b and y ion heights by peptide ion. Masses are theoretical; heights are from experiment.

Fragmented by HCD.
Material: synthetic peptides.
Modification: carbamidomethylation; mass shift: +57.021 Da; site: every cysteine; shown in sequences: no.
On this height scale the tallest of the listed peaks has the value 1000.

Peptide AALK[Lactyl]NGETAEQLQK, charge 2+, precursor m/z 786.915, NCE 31
> 143.081 -> 219 b2
> 147.113 -> 224 y1
> 256.166 -> 296 b3
> 275.171 -> 148 y2
> 388.255 -> 240 y3
> 409.224 -> 19 y7(2+)
> 456.282 -> 146 b4
> 516.314 -> 223 y4
> 529.262 -> 10 b10(2+)
> 570.325 -> 69 b5
> 593.291 -> 2 b11(2+)
> 627.346 -> 43 b6
> 645.357 -> 182 y5
> 659.336 -> 48 y11(2+)
> 715.878 -> 45 y12(2+)
> 716.394 -> 178 y6
> 756.389 -> 23 b7
> 817.441 -> 355 y7
> 857.436 -> 6 b8
> 928.473 -> 38 b9
> 946.484 -> 111 y8
> 1003.505 -> 581 y9
> 1117.548 -> 1000 y10
> 1185.575 -> 15 b11
> 1317.664 -> 132 y11
> 1430.749 -> 16 y12

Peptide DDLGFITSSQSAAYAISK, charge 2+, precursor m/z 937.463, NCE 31
> 147.113 -> 590 y1
> 231.061 -> 137 b2
> 234.145 -> 340 y2
> 344.145 -> 368 b3
> 347.229 -> 158 y3
> 401.167 -> 1000 b4
> 418.266 -> 513 y4
> 548.235 -> 498 b5
> 581.329 -> 312 y5
> 652.366 -> 211 y6
> 661.319 -> 225 b6
> 723.404 -> 177 y7
> 737.383 -> 73 y14(2+)
> 762.367 -> 150 b7
> 810.436 -> 104 y8
> 822.436 -> 45 y16(2+)
> 938.494 -> 366 y9
> 1025.526 -> 304 y10
> 1213.606 -> 837 y12
> 1222.559 -> 108 b12
> 1326.690 -> 401 y13
> 1456.659 -> 17 b14
> 1473.758 -> 29 y14
> 1530.780 -> 16 y15

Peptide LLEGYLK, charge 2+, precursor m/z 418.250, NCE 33
> 147.113 -> 1000 y1
> 227.175 -> 208 b2
> 260.197 -> 567 y2
> 423.260 -> 100 y3
> 480.282 -> 439 y4
> 576.303 -> 36 b5
> 609.324 -> 741 y5
> 722.408 -> 565 y6

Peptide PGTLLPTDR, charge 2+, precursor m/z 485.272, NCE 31
> 155.081 -> 376 b2
> 175.119 -> 560 y1
> 244.627 -> 6 y4(2+)
> 256.129 -> 296 b3
> 290.146 -> 49 y2
> 357.711 -> 4 y6(2+)
> 369.213 -> 240 b4
> 391.194 -> 25 y3
> 482.297 -> 55 b5
> 488.246 -> 1000 y4
> 579.350 -> 6 b6
> 601.330 -> 438 y5
> 680.398 -> 25 b7
> 714.414 -> 228 y6
> 795.425 -> 11 b8
> 815.462 -> 176 y7
> 872.484 -> 337 y8

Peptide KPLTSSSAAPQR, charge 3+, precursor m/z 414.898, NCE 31
> 152.092 -> 1 y2(2+)
> 175.119 -> 183 y1
> 200.619 -> 320 y3(2+)
> 220.647 -> 2 b4(2+)
> 236.137 -> 47 y4(2+)
> 264.163 -> 9 b5(2+)
> 271.656 -> 1 y5(2+)
> 303.178 -> 93 y2
> 307.679 -> 3 b6(2+)
> 315.172 -> 34 y6(2+)
> 339.239 -> 27 b3
> 351.195 -> 8 b7(2+)
> 386.714 -> 1 b8(2+)
> 400.230 -> 1000 y3
> 471.267 -> 307 y4
> 527.319 -> 43 b5
> 534.788 -> 2 b11(2+)
> 542.305 -> 155 y5
> 557.796 -> 2 y11(2+)
> 614.351 -> 59 b6
> 629.337 -> 53 y6
> 701.383 -> 107 b7
> 716.369 -> 12 y7
> 772.420 -> 206 b8
> 803.401 -> 1 y8
> 843.457 -> 53 b9
> 904.448 -> 1 y9
> 1017.532 -> 1 y10

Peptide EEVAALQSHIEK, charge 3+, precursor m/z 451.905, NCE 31
> 147.113 -> 1000 y1
> 259.092 -> 265 b2
> 276.155 -> 230 y2
> 358.161 -> 92 b3
> 371.198 -> 35 y6(2+)
> 389.239 -> 86 y3
> 427.740 -> 355 y7(2+)
> 463.259 -> 400 y8(2+)
> 498.777 -> 222 y9(2+)
> 500.235 -> 26 b5
> 526.298 -> 67 y4
> 548.311 -> 100 y10(2+)
> 604.301 -> 123 b11(2+)
> 613.319 -> 395 b6
> 613.330 -> 395 y5
> 741.378 -> 197 b7
> 741.389 -> 197 y6
> 828.410 -> 17 b8
> 854.473 -> 165 y7
> 925.510 -> 116 y8
> 996.547 -> 35 y9

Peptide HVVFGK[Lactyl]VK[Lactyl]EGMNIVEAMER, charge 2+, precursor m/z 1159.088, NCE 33
> 175.119 -> 275 y1
> 237.135 -> 1000 b2
> 304.162 -> 45 y2
> 336.203 -> 440 b3
> 435.202 -> 65 y3
> 483.271 -> 91 b4
> 506.239 -> 273 y4
> 540.293 -> 61 b5
> 635.282 -> 94 y5
> 734.350 -> 140 y6
> 740.409 -> 252 b6
> 839.477 -> 124 b7
> 847.434 -> 62 y7
> 961.477 -> 73 y8
> 1039.594 -> 99 b8
> 1092.518 -> 63 y9
> 1149.539 -> 443 y10
> 1168.636 -> 44 b9
> 1278.582 -> 316 y11
> 1478.698 -> 462 y12
> 1577.766 -> 362 y13
> 1583.825 -> 54 b13
> 1777.882 -> 119 y14
> 1834.904 -> 278 y15
> 1981.972 -> 283 y16

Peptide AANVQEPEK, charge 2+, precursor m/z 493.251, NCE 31
> 143.081 -> 446 b2
> 147.113 -> 821 y1
> 257.124 -> 378 b3
> 276.155 -> 160 y2
> 315.658 -> 23 y5(2+)
> 356.193 -> 117 b4
> 365.193 -> 136 y6(2+)
> 373.208 -> 1000 y3
> 422.214 -> 119 y7(2+)
> 457.733 -> 77 y8(2+)
> 502.251 -> 207 y4
> 613.294 -> 78 b6
> 630.309 -> 594 y5
> 710.347 -> 15 b7
> 729.378 -> 293 y6
> 843.421 -> 335 y7
> 914.458 -> 58 y8

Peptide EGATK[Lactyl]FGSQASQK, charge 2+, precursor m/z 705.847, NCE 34
> 147.113 -> 223 y1
> 187.071 -> 145 b2
> 258.108 -> 108 b3
> 275.171 -> 98 y2
> 359.156 -> 25 b4
> 362.203 -> 219 y3
> 433.241 -> 172 y4
> 526.772 -> 37 y9(2+)
> 561.299 -> 72 y5
> 577.296 -> 35 y10(2+)
> 641.325 -> 31 y12(2+)
> 648.331 -> 140 y6
> 705.353 -> 786 y7
> 852.421 -> 1000 y8
> 1052.537 -> 251 y9
> 1153.585 -> 102 y10

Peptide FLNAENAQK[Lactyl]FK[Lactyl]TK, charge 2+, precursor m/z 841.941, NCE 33
> 147.113 -> 687 y1
> 248.160 -> 326 y2
> 261.160 -> 731 b2
> 375.203 -> 663 b3
> 446.240 -> 198 b4
> 448.277 -> 586 y3
> 595.345 -> 785 y4
> 760.362 -> 98 b7
> 795.461 -> 561 y5
> 923.520 -> 501 y6
> 994.557 -> 616 y7
> 1108.600 -> 1000 y8
> 1237.642 -> 593 y9
> 1308.679 -> 457 y10
> 1422.722 -> 458 y11

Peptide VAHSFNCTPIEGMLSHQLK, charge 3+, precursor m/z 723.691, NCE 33
> 147.113 -> 125 y1
> 171.113 -> 27 b2
> 260.197 -> 85 y2
> 308.172 -> 341 b3
> 328.661 -> 77 b6(2+)
> 363.219 -> 63 y6(2+)
> 388.255 -> 136 y3
> 395.204 -> 153 b4
> 408.677 -> 90 b7(2+)
> 428.739 -> 28 y7(2+)
> 457.250 -> 138 y8(2+)
> 459.200 -> 127 b8(2+)
> 507.727 -> 34 b9(2+)
> 521.771 -> 40 y9(2+)
> 525.314 -> 346 y4
> 542.272 -> 110 b5
> 612.346 -> 557 y5
> 626.840 -> 295 y11(2+)
> 656.315 -> 362 b6
> 677.363 -> 31 y12(2+)
> 725.430 -> 360 y6
> 816.346 -> 249 b7
> 856.471 -> 173 y7
> 887.934 -> 34 y15(2+)
> 891.409 -> 25 b16(2+)
> 913.492 -> 888 y8
> 917.393 -> 527 b8
> 931.450 -> 33 y16(2+)
> 955.438 -> 24 b17(2+)
> 1042.535 -> 1000 y9
> 1127.530 -> 65 b10
> 1155.619 -> 263 y10
> 1252.672 -> 899 y11
> 1313.594 -> 86 b12
> 1353.719 -> 34 y12

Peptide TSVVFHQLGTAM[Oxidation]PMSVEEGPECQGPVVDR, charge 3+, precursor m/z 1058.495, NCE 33
> 175.119 -> 1000 y1
> 189.087 -> 75 b2
> 288.155 -> 90 b3
> 290.146 -> 311 y2
> 389.214 -> 205 y3
> 571.304 -> 147 b11(2+)
> 585.336 -> 321 y5
> 607.285 -> 126 y11(2+)
> 642.357 -> 729 y6
> 644.821 -> 124 b12(2+)
> 671.351 -> 221 b6
> 770.416 -> 207 y7
> 799.410 -> 397 b7
> 912.494 -> 621 b8
> 969.515 -> 190 b9
> 1009.471 -> 196 b19(2+)
> 1070.563 -> 129 b10
> 1141.600 -> 220 b11
> 1213.563 -> 712 y11
> 1288.635 -> 667 b12
> 1500.183 -> 489 b28(2+)